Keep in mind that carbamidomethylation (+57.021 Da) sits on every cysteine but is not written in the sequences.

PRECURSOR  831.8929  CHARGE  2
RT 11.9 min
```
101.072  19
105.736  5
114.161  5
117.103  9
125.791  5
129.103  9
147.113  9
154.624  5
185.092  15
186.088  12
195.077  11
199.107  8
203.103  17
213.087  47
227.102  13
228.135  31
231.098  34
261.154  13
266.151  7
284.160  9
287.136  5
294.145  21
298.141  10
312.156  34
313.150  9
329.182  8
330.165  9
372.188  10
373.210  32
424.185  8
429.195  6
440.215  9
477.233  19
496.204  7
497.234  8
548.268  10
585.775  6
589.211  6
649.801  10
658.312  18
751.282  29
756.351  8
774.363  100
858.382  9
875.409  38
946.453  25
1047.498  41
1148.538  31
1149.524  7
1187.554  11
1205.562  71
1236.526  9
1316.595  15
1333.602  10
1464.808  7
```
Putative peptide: ETVQGTTATPEASENK (99%)
Chemical formula: C67H111N19O30
Theoretical neutral mass: 1661.7744 Da
Precursor error: -1.9 ppm
Share of listed intensity explained: 76%
Bonds covered: 12 of 15
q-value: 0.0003
Peak assignments: 147.113 y(1) +K | 261.154 y(2) +N | 477.233 y(4) +SE | 548.268 y(5) +A | 774.363 y(7) +PE | 875.409 y(8) +T | 946.453 y(9) +A | 1047.498 y(10) +T | 1148.538 y(11) +T | 1205.562 y(12) +G | 1333.602 y(13) +Q | 231.098 b(2) +ET | 330.165 b(3) +V | 129.103 y(1)-H2O | 372.188 y(3)-H2O | 756.351 y(7)-H2O | 858.382 y(8)-NH3 | 1187.554 y(12)-H2O | 1316.595 y(13)-NH3 | 658.312 y(13)-H2O++ | 213.087 b(2)-H2O | 312.156 b(3)-H2O | 440.215 b(4)-H2O | 497.234 b(5)-H2O | 203.103 a(2) | 186.088 internal QG | 199.107 internal TP | 227.102 internal PE | 228.135 internal VQ | 287.136 internal QGT | 298.141 internal PEA | 329.182 internal TVQ | 101.072 immonium Q

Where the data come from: The protease here was trypsin. Instrument = Q Exactive HF; fragmentation = HCD.